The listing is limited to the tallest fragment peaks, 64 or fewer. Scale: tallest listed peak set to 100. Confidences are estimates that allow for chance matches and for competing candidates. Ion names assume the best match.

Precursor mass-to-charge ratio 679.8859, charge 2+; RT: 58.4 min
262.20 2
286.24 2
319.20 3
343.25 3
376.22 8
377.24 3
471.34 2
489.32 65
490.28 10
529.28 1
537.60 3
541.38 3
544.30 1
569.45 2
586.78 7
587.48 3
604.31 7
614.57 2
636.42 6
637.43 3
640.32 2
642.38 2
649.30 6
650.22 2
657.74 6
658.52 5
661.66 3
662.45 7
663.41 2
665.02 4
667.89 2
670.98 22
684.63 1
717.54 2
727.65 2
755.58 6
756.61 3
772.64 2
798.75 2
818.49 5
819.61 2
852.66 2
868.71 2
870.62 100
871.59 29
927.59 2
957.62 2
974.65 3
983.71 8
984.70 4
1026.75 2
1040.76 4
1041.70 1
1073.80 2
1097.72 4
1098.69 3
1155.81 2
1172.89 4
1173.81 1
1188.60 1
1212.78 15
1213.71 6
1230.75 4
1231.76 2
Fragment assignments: 870.62 [b8+] | 489.32 [y5+] | 871.59 [b8+ iso1] | 670.98 [precursor-H2O++] | 1212.78 [b12+] | 490.28 [y5+ iso1] | 983.71 [b9+] | 376.22 [y4+] | 604.31 [y6+] | 636.42 [y12++] | 1213.71 [b12+ iso1] | 755.58 [b7+] | 818.49 [y8+] | 984.70 [b9+ iso1] | 1097.72 [b11+] | 1040.76 [b10+] | 1172.89 [y11+] | 541.38 [b5+] | 756.61 [b7+ iso1] | 974.65 [y9+] | 537.60 [y10++] | 1098.69 [b11+ iso1] | 377.24 [y4+ iso1] | 319.20 [y3+] | 642.38 [b6+] | 471.34 [y5-H2O+] | 1073.80 [y10+] | 819.61 [y8+ iso1] | 286.24 [b3+] | 262.20 [y2+] | 1041.70 [b10+ iso1] | 1173.81 [y11+ iso1]
Sequences that fit:
* SVVVRTLDIGGDK (0.99)
PTMs: none; Formula: C58H103N17O20; Precursor mass error: +0.5 ppm; Matched intensity: 80%; Bonds covered: 12 of 12; From protein: Phosphoenolpyruvate-protein phosphotransferase (ptsI, P08838); Position in protein: 328-340; Organism: Bacillus subtilis; Order not fixed by the main ion series: none

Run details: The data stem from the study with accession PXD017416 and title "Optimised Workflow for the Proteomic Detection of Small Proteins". Species sampled: Bacillus subtilis subsp. subtilis str. 168. Sample details: strain: 168 trp+; material: cells; extract: Lys-C digest; method: LTQ Orbitrap Elite, CID. The method of fragmentation was CID. Low-resolution MS/MS; allow 0.5 m/z on fragment masses.